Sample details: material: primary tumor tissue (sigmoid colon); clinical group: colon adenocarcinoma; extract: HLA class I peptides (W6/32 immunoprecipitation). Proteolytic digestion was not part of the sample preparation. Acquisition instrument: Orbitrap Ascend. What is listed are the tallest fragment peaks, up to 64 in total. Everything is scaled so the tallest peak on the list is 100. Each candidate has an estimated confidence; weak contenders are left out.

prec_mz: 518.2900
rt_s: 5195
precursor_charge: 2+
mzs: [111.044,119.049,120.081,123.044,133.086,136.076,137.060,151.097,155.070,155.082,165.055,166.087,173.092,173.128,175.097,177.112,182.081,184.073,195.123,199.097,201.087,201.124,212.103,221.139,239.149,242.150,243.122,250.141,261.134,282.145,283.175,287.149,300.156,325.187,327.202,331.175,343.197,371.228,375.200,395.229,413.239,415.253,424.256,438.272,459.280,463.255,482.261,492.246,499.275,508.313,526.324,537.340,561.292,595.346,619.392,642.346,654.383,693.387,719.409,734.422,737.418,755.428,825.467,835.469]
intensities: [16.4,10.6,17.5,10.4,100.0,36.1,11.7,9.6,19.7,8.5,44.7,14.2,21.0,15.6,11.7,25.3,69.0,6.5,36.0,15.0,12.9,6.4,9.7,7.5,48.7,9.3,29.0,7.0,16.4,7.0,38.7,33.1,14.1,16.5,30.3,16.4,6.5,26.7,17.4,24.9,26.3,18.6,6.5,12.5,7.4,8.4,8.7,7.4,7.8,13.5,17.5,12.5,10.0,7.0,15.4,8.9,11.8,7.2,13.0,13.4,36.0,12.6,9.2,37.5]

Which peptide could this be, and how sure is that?
EAVLIQTVY
Match confidence: very high

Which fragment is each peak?
y1: 182.081
imm(Y): 136.076
b7-H2O: 737.418
b4: 413.239
b4-H2O: 395.229
a2: 173.092
b5: 526.324
internal IQT-H2O: 325.187
b3: 300.156
b5-H2O: 508.313
b2: 201.087
b7: 755.428
b6: 654.383
y4-H2O: 492.246
b3-H2O: 282.145
internal IQT: 343.197